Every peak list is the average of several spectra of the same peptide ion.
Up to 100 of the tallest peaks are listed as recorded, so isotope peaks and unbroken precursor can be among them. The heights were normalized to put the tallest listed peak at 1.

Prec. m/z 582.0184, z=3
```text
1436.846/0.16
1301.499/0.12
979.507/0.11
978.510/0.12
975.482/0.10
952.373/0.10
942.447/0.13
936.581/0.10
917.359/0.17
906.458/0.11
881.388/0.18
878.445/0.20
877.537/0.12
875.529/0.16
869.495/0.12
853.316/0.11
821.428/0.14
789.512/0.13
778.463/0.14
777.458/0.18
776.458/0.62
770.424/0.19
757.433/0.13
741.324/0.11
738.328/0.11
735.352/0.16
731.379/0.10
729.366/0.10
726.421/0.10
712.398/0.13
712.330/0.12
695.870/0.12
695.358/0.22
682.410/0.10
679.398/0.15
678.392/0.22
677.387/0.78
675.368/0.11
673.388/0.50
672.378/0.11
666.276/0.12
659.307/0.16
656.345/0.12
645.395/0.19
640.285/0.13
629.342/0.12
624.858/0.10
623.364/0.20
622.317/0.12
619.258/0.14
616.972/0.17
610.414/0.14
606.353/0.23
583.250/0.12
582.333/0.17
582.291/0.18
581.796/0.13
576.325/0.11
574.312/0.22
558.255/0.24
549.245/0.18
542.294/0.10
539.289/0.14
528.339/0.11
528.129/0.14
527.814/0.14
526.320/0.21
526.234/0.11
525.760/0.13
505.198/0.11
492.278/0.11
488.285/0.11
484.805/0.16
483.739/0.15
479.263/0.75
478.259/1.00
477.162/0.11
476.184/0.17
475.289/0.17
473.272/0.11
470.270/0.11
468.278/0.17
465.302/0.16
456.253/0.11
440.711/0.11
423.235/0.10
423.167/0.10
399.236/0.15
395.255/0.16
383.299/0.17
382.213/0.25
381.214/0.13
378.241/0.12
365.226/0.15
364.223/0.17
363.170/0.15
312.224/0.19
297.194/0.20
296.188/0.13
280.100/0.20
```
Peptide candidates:
1. VLVVDFPVVVAKPPPPA - 99%
Mods: none | Molecular formula: C86H138N18O20 | Theoretical neutral mass: 1743.0335 Da | Explained intensity: 33% | Cleavages seen: 10 of 16 | Order not fixed by the main ion series: V1-V3, V4-D5, P14-A17
Explained peaks: [(296.188, "PVV internal"), (312.224, "b3"), (381.214, "y4"), (395.255, "PVVV internal"), (478.259, "y5"), (526.320, "b5"), (527.814, "y11-NH3++"), (576.325, "p-NH3+++"), (606.353, "y6"), (645.395, "a6"), (673.388, "b6"), (677.387, "y7"), (678.392, "y7 isotope"), (679.398, "y7 2nd isotope"), (682.410, "b13++"), (757.433, "y15-H2O++"), (770.424, "b7"), (776.458, "y8"), (777.458, "y8 isotope"), (778.463, "y8 2nd isotope"), (869.495, "b8"), (875.529, "y9")]

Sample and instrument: organism=Zea mays. Fragmentation was carried out by CID.